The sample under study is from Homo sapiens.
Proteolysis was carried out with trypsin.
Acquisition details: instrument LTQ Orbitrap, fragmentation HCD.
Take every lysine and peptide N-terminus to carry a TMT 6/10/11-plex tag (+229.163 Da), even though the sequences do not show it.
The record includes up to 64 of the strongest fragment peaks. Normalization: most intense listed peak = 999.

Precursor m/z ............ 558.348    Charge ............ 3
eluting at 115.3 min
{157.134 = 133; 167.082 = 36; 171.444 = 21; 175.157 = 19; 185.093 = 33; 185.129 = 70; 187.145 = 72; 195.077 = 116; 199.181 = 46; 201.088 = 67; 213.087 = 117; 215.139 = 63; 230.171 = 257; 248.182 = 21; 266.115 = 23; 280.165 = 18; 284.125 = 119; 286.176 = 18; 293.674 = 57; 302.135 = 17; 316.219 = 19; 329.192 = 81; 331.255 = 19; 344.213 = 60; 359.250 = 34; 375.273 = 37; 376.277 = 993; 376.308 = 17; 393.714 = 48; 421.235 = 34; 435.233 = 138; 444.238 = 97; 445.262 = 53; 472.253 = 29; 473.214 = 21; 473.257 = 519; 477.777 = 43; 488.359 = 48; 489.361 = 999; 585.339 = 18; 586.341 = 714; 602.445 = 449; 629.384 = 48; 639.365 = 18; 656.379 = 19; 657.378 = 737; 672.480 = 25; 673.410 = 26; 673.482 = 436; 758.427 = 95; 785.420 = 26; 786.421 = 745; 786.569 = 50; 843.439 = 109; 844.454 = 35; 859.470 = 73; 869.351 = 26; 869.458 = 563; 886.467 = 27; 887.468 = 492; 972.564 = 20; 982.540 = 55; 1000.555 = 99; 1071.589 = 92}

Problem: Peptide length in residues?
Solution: The peptide is 11 residues long.

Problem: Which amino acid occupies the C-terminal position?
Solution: Residue: lysine (K).

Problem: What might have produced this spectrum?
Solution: NELAETLALLK
Certainty: 0.99

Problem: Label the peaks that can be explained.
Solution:
ion	m/z
internal LA-CO	157.134
internal LA	185.129
internal TL-CO	187.145
internal AE	201.088
internal TL	215.139
intact tag	230.171
internal AET-H2O	284.125
internal TLA	286.176
internal AET	302.135
a_1	316.219
b_1	344.213
y_1-NH3	359.250
y_1	376.277
a_2	445.262
b_2	473.257
y_2	489.361
b_3	586.341
y_3	602.445
a_4	629.384
b_4-H2O	639.365
b_4	657.378
y_4	673.482
a_5	758.427
b_5	786.421
y_5	786.569
a_6	859.470
b_6-H2O	869.458
b_6	887.468
a_7	972.564
b_7-H2O	982.540
b_7	1000.555
b_8	1071.589

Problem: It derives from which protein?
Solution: Remodeling and spacing factor 1 (RSF1, Q96T23), residues 196 to 206.

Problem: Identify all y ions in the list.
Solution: y1, y2, y3, y4 and y5.

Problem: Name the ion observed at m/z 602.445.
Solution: At m/z 602.445 the ion is y_3, which denotes the last 3 residues (LLK), charge 1+.